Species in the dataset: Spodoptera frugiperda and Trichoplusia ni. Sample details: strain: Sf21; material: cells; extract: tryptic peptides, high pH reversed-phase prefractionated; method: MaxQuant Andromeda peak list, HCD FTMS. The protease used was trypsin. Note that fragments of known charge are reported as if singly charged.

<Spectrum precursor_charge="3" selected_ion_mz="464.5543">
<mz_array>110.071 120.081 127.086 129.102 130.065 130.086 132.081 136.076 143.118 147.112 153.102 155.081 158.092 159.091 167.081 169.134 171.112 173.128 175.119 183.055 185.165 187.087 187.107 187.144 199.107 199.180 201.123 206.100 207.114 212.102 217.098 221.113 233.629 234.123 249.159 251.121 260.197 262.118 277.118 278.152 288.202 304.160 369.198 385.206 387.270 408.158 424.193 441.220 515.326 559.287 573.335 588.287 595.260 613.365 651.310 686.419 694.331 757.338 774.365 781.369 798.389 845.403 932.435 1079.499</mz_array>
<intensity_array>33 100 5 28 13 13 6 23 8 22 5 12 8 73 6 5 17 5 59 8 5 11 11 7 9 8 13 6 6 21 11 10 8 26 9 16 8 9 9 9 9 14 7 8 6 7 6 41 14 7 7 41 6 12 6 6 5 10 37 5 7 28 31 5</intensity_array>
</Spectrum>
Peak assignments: y1 +R 175.12, y2 +E 304.16, y3 +H 441.22, y3^2 221.11, y4 +F 588.29, y5 +W 774.37, y6 +A 845.40, y7 +S 932.44, y8 +F 1079.50, b2 +TP 199.11, y1-NH3 158.09, y3-NH3 424.19, y5-NH3 757.34, a2 171.11, int(PN) 212.10, int(NF-CO) 234.12, int(NF) 262.12, H immonium 110.07, F immonium 120.08, W immonium 159.09
Putative peptide: TPNFSAWFHER
Est. probability: 99%
Modified residues: none
Molecular formula: C65H86N18O17
Theoretical neutral mass: 1390.6418 Da
Share of listed intensity explained: 58%
Bonds covered: 9 of 10
From protein: Protein DENND6A (LOC118277527, A0A2H1WWP8)
Residues: 470-480
Order not fixed by the main ion series: T1-P2